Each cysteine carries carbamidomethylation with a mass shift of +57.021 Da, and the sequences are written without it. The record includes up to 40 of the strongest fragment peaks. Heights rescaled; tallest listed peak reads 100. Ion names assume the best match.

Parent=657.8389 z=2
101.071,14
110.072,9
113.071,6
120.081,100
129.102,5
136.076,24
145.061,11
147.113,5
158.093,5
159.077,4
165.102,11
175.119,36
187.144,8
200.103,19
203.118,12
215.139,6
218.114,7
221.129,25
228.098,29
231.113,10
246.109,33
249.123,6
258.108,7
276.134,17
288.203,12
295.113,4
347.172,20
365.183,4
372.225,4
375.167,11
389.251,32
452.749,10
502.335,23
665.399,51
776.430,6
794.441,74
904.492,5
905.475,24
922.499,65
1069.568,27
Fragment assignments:
- 175.119: y1 +R
- 288.203: y2 +I
- 389.251: y3 +T
- 502.335: y4 +L
- 665.399: y5 +Y
- 794.441: y6 +E
- 922.499: y7 +Q
- 1069.568: y8 +F
- 145.061: b2 +SG
- 246.109: b3 +T
- 158.093: y1-17
- 372.225: y3-17
- 776.430: y6-18
- 904.492: y7-18
- 905.475: y7-17
- 452.749: y7-18(2+)
- 228.098: b3-18
- 375.167: b4-18
- 218.114: a3
- 159.077: internal GT
- 187.144: internal LT-28
- 215.139: internal LT
- 221.129: internal TF-28
- 231.113: internal TF-18
- 249.123: internal TF
- 258.108: internal QE
- 276.134: internal FQ
- 101.071: immonium Q
- 120.081: immonium F
- 136.076: immonium Y
Sequence: SGTFQEYLTIR (prob. 99%)
Mods: none; Elemental formula: C59H91N15O19; Explained intensity: 88%; Backbone bonds with an ion: 9 of 10; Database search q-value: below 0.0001; Observed mass: 1313.663 Da; Order taken from the database: S1-G2

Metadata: The runs appear to be proteomic (1 µg total) injections of what may be sand samples, possibly extracted with acetic acid. They fall into two groups (e1 and e2) with three runs each. Apparently 1 µg total protein injected on a Q Exactive with a 12 cm column at room temperature; acetic acid may have been used in extraction. Proteins were proteolysed with trypsin. Peptides were fragmented with HCD.